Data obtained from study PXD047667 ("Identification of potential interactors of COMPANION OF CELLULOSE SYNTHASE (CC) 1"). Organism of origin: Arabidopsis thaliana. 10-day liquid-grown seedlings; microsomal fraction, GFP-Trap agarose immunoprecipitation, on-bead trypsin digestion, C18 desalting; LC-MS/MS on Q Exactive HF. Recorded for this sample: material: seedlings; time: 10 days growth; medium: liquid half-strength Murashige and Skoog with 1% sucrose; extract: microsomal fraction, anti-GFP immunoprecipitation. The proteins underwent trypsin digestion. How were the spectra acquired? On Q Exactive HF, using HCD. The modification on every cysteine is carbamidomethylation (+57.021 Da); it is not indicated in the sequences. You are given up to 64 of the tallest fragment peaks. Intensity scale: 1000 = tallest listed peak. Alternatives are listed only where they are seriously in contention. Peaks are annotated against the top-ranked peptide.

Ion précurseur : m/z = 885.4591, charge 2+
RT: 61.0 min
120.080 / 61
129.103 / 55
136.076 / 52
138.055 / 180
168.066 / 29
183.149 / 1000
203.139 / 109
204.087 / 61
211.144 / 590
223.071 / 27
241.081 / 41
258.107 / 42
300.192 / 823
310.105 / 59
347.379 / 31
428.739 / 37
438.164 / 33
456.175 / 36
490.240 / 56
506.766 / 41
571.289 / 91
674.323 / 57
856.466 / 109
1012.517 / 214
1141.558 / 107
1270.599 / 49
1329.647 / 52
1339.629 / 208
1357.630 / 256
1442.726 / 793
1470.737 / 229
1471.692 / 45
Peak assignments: 120.080 [Imm-F], 183.149 [internal-PI-CO], 203.139 [y2], 211.144 [internal-PI], 258.107 [internal-QE], 300.192 [y3], 490.240 [b4], 506.766 [b9++], 571.289 [b10++], 674.323 [b6], 1012.517 [b9], 1141.558 [b10], 1270.599 [b11], 1329.647 [a12], 1339.629 [b12-H2O], 1357.630 [b12], 1442.726 [a13], 1470.737 [b13]
Sequences that fit:
1) GFERPSPIQEESIPIA, confident
Modifications: none
Molecular formula: C79H124N20O26
Calculated monoisotopic mass: 1768.8996 Da
Precursor error: +2.3 ppm
Share of listed intensity explained: 86%
Cleavages seen: 8 of 15
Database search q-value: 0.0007
Cleavage: one end was not made by the enzyme